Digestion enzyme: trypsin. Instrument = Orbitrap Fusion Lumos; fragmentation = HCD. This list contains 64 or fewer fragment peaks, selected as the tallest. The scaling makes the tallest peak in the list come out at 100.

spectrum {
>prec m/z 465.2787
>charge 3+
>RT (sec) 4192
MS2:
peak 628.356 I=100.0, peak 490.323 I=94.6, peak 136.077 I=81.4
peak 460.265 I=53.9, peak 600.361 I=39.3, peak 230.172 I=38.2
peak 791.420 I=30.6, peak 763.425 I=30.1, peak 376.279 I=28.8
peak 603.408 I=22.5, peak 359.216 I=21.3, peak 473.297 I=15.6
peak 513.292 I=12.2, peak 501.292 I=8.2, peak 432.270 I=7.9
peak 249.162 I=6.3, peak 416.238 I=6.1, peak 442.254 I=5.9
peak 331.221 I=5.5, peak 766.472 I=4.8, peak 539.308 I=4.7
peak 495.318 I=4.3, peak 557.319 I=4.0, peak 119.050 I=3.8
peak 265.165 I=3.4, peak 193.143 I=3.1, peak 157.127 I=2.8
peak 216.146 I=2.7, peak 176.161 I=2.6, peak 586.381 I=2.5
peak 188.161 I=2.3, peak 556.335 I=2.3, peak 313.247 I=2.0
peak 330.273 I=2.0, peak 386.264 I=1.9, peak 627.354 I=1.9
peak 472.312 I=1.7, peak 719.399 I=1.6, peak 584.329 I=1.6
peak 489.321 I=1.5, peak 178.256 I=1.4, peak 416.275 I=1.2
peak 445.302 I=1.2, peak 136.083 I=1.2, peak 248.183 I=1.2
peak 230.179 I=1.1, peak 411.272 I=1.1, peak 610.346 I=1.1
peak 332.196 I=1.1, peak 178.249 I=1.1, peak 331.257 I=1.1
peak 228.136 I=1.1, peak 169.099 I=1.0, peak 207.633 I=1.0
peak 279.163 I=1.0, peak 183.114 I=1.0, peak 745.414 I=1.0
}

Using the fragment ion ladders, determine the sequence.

In neutral form, the 3+ precursor at m/z 465.2787 has a mass of 1392.814 Da.

For the y series, read from the C-terminus and start from water plus a proton (19.018):
y1 376.279: +357.261 = K(+229.16)
y2 490.323: +114.044 = N
y3 603.408: +113.085 = L/I
y4 766.472: +163.064 = Y
Subtracting the last y ion from MH+: 627.35 = a gap, left open

The b-ion series, read from the N-terminus, with a start of 1.007 (one proton):
b1 359.216: +358.209 = E with the terminal +229.16
b2 460.265: +101.049 = T
b3 557.319: +97.054 = P
b4 628.356: +71.037 = A
b5 791.420: +163.064 = Y
Whole peptide (MH+, less water) minus the last b ion: 584.39 = a gap, left open

The matching sequence is [+229.1629]-ETPAYINK[+229.1629], which has a calculated mass of 1392.802 Da. The ladders do not distinguish L from I.

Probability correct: 99%
Assigned peaks: 628.36 is b4 | 490.32 is y2 | 136.08 is immonium Y | 460.27 is b2 | 600.36 is a4 | 230.17 is cleaved tag | 791.42 is b5 | 763.43 is a5 | 376.28 is y1 | 603.41 is y3 | 359.22 is b1 | 473.30 is y2-NH3 | 432.27 is a2 | 442.25 is b2-H2O | 331.22 is a1 | 766.47 is y4 | 539.31 is b3-H2O | 557.32 is b3 | 586.38 is y3-NH3 | 472.31 is y2-H2O | 610.35 is b4-H2O | 228.14 is internal IN | 169.10 is internal PA